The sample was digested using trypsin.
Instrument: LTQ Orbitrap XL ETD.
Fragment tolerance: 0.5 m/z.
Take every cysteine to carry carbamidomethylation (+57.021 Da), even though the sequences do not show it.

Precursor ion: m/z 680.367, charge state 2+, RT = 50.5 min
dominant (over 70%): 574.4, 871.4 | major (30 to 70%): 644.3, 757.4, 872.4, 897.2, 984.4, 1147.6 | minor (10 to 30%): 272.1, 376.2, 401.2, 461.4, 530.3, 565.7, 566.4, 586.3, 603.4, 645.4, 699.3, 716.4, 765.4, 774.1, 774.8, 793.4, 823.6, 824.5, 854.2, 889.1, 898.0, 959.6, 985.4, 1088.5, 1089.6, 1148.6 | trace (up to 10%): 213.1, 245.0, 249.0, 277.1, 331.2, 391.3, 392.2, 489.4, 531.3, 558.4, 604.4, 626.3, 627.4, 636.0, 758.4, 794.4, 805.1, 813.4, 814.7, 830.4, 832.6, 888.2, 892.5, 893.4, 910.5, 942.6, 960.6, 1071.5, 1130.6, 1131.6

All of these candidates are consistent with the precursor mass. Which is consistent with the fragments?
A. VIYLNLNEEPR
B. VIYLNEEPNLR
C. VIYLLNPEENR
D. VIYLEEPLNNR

Answer: A

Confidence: high, 99%
Fragment assignments: 213.1 is b2; 272.1 is y2; 376.2 is b3; 401.2 is y3; 461.4 is a4; 489.4 is b4; 530.3 is y4; 531.3 is y4 iso1; 574.4 is y9^2; 586.3 is b5-17; 603.4 is b5; 604.4 is b5 iso1; 626.3 is y5-18; 644.3 is y5; 645.4 is y5 iso1; 699.3 is b6-17; 716.4 is b6; 757.4 is y6; 758.4 is y6 iso1; 813.4 is b7-17; 830.4 is b7; 871.4 is y7; 872.4 is y7 iso1; 942.6 is b8-17; 959.6 is b8; 984.4 is y8; 985.4 is y8 iso1; 1071.5 is b9-17; 1088.5 is b9; 1089.6 is b9 iso1; 1130.6 is y9-17; 1131.6 is y9-17 iso1; 1147.6 is y9; 1148.6 is y9 iso1